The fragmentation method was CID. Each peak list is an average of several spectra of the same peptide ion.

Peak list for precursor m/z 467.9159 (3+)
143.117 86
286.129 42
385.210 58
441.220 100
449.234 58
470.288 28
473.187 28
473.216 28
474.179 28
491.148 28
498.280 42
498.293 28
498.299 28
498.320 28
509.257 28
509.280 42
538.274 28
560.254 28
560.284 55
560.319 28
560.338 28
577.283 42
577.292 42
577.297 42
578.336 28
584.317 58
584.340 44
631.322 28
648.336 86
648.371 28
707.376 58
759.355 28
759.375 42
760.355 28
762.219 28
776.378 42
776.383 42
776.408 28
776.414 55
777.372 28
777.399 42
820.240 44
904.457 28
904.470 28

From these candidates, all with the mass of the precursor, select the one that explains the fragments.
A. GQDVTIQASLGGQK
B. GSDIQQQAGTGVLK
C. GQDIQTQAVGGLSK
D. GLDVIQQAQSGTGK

Candidate D. In terms of matched b and y ions, the counts are 0 for A, 0 for B, 1 for C and 9 for D.

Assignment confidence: almost certain
Fragment matches: a2 = 143.117, b3 = 286.129, b4 = 385.210, y5 = 449.234, b5 = 498.293, y10++ = 509.280, y6-NH3 = 560.254, y6 = 577.292, y7-NH3 = 631.322, y7 = 648.336, y8-NH3 = 759.355, y8 = 776.383, y9 = 904.457